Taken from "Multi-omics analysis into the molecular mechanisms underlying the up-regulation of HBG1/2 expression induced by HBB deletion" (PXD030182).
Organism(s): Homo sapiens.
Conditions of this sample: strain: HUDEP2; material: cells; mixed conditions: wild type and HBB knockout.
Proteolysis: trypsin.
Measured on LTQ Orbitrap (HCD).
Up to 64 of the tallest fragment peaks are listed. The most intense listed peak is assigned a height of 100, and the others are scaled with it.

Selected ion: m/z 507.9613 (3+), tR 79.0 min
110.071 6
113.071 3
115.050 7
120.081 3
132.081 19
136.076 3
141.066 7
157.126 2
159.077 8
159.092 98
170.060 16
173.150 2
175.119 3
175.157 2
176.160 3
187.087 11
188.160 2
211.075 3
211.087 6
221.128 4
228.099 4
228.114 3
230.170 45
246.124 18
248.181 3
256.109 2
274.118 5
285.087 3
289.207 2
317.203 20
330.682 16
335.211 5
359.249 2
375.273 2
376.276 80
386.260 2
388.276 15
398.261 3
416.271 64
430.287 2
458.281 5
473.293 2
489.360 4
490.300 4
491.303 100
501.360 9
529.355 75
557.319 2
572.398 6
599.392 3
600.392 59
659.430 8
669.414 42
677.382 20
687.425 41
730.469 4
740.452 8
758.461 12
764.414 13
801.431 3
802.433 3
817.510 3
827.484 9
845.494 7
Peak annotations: {"491.303": "y2", "159.092": "Imm-W", "376.276": "y1", "529.355": "b3", "416.271": "b2", "600.392": "b4", "230.170": "cleaved tag", "669.414": "b5-H2O", "687.425": "b5", "677.382": "y3", "317.203": "b1", "246.124": "int SW-CO", "330.682": "y3-NH3^2+", "388.276": "a2", "764.414": "y4", "758.461": "b6", "827.484": "b7-H2O", "501.360": "a3", "659.430": "a5", "740.452": "b6-H2O", "159.077": "int AS", "141.066": "int AS-H2O", "845.494": "b7", "572.398": "a4", "274.118": "int SW", "730.469": "a6", "398.261": "b2-H2O", "359.249": "y1-NH3", "473.293": "y2-H2O", "256.109": "int SW-H2O", "289.207": "a1"}
Interpretation: (+229.16)-SVLASASWDK(+229.16) 99%
Error: +1.1 ppm | Backbone bonds with an ion: 9 of 9 | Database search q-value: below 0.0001 | Protein: Periodic tryptophan protein 2 homolog (PWP2, Q15269) | Protein positions: 514-523 | Protein's organism: Homo sapiens | Precursor neutral mass: 1520.862 Da